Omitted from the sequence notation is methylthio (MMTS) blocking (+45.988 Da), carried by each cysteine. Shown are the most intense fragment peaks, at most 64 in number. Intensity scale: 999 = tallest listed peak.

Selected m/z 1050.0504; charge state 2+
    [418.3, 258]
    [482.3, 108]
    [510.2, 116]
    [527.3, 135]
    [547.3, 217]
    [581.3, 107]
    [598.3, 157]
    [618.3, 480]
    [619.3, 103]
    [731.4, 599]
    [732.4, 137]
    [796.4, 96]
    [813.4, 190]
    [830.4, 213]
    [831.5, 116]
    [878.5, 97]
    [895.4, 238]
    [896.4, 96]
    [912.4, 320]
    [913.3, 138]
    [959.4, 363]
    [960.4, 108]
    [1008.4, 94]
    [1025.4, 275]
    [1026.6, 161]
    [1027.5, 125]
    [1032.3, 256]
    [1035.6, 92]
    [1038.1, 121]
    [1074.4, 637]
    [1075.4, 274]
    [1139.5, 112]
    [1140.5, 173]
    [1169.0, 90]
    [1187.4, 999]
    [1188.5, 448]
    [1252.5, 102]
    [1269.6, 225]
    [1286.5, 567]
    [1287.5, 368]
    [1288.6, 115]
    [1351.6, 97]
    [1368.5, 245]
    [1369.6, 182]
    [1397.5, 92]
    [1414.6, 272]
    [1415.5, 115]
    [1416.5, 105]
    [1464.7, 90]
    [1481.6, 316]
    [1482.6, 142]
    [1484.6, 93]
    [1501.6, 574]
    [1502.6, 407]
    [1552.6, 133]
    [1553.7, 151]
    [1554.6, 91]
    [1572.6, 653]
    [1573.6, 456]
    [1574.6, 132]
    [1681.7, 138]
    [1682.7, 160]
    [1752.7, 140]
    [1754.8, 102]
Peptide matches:
* LAENVASQVLDEVLAEAAEK (99%)
Formula: C90H151N23O34 | Monoisotopic mass: 2098.0794 Da | Matched intensity: 89% | Backbone bonds with an ion: 13 of 19 | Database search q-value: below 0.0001 | Protein: Uncharacterized protein (BEMITA_LOCUS8693, A0A9P0F336) | Residues: 648-667 | Protein's organism: Bemisia tabaci | Precursor neutral mass: 2098.086 Da | Residues whose order the peaks leave open: L1-V5, A18-K20
Assignments: 418.3 = y4, 547.3 = y5, 618.3 = y6, 731.4 = y7, 830.4 = y8, 959.4 = y9, 1074.4 = y10, 1187.4 = y11, 1286.5 = y12, 1414.6 = y13, 1501.6 = y14, 1572.6 = y15, 527.3 = b5, 598.3 = b6, 813.4 = b8, 912.4 = b9, 1025.4 = b10, 1140.5 = b11, 1269.6 = b12, 1368.5 = b13, 1481.6 = b14, 1552.6 = b15, 1681.7 = b16, 1752.7 = b17, 1397.5 = y13-17, 1484.6 = y14-17, 510.2 = b5-17, 581.3 = b6-17, 796.4 = b8-17, 895.4 = b9-17, 1008.4 = b10-17, 1252.5 = b12-17, 1351.6 = b13-17, 1464.7 = b14-17, 619.3 = y6 M+1, 732.4 = y7 M+1, 831.5 = y8 M+1, 896.4 = b9-17 M+1, 913.3 = b9 M+1, 960.4 = y9 M+1, 1026.6 = b10 M+1, 1075.4 = y10 M+1, 1188.5 = y11 M+1, 1287.5 = y12 M+1, 1369.6 = b13 M+1, 1415.5 = y13 M+1, 1482.6 = b14 M+1, 1502.6 = y14 M+1, 1553.7 = b15 M+1, 1573.6 = y15 M+1, 1682.7 = b16 M+1

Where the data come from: The sample is from Bemisia tabaci. Digest: trypsin. Acquisition instrument: LTQ Orbitrap Velos. Fragment m/z values are accurate only to about 0.5.